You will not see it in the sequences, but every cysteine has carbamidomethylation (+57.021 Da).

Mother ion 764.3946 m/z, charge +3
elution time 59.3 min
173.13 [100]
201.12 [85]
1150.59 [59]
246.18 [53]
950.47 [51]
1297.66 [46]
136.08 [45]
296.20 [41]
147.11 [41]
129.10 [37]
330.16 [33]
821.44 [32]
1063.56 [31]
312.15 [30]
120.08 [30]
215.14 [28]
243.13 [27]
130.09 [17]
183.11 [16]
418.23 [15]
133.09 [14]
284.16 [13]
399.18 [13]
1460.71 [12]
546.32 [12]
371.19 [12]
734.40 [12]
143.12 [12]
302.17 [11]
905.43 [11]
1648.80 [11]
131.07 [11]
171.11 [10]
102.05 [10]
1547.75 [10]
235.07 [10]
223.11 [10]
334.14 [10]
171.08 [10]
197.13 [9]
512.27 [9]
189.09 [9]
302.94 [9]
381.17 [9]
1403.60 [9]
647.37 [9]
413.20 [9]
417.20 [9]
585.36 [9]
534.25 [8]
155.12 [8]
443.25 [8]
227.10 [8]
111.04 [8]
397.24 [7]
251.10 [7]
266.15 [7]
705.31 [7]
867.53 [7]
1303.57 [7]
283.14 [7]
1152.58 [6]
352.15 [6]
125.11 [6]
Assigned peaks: 147.11 [y1 +K] | 246.18 [y2 +V] | 418.23 [y4 +GD] | 546.32 [y5 +K] | 647.37 [y6 +T] | 734.40 [y7 +S] | 821.44 [y8 +S] | 950.47 [y9 +E] | 1063.56 [y10 +I] | 1150.59 [y11 +S] | 1297.66 [y12 +F] | 1460.71 [y13 +Y] | 1547.75 [y14 +S] | 1648.80 [y15 +T] | 201.12 [b2 +LS] | 443.25 [b4 +LE] | 129.10 [y1-H2O] | 130.09 [y1-NH3] | 183.11 [b2-H2O] | 296.20 [b3-H2O] | 512.27 [b5-H2O] | 173.13 [a2] | 171.08 [TS-H2O internal] | 189.09 [TS internal] | 197.13 [LT-H2O internal] | 215.14 [LT internal] | 223.11 [SY-CO internal] | 243.13 [LE internal] | 251.10 [SY internal] | 284.16 [SLT-H2O internal] | 302.17 [SLT internal] | 312.15 [SLE-H2O internal] | 330.16 [SLE internal] | 334.14 [TSY-H2O internal] | 352.15 [TSY internal] | 417.20 [SLES internal] | 102.05 [imm. E] | 120.08 [imm. F] | 136.08 [imm. Y]
Putative peptide: LSLESLTSYFSIESSTKGDVK
ID confidence: 0.99
Mods: none
Molecular formula: C101H163N23O37
Share of listed intensity explained: 82%
Bond coverage: 16 of 20
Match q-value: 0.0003
Residues whose order the peaks leave open: L1-S2, L3-E4, S5-L6, G18-D19

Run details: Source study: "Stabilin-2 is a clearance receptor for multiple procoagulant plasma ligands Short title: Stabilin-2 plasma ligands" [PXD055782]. Sample species: Homo sapiens. Recorded for this sample: material: cultured cells incubated with human plasma; treatment: human plasma and biotin (TurboID proximity labeling); extract: streptavidin pull-down of biotinylated proteins. The proteins had been digested by trypsin. Peptides were fragmented with HCD and the spectra were recorded on Q Exactive.